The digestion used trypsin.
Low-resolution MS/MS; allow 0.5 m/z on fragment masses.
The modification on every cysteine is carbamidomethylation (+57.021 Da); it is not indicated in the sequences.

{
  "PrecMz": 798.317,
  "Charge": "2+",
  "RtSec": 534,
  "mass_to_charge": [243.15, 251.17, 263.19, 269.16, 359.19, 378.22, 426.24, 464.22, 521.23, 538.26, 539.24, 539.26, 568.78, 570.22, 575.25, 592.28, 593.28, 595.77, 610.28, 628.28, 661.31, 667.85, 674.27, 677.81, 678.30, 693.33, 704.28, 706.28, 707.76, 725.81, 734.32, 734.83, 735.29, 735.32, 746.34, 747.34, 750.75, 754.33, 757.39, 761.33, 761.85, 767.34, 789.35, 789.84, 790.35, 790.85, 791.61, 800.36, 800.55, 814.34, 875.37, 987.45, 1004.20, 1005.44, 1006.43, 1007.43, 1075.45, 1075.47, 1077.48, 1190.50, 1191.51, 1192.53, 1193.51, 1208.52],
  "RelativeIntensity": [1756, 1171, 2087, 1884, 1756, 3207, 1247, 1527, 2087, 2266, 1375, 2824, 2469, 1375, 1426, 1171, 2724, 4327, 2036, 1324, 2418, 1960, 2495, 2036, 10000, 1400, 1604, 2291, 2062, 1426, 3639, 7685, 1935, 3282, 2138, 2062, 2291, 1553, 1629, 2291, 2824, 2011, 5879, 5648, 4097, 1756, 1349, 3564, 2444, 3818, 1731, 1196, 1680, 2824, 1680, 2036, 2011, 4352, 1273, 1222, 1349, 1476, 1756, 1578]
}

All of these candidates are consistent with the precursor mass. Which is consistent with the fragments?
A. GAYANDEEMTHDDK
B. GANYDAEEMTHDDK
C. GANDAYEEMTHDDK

B, namely GANYDAEEMTHDDK.

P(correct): 99%
Labelled peaks:
prec-H2O 2+: 789.35
y9: 1075.47
y10 2+: 595.77
y12 2+: 734.32
a4: 378.22
y9 2+: 538.26
y6: 746.34
b5: 521.23
b3: 243.15
y3-H2O: 359.19
y7: 875.37
y8: 1004.20
b7-NH3: 704.28
b6-NH3: 575.25
y10: 1190.50
b6: 592.28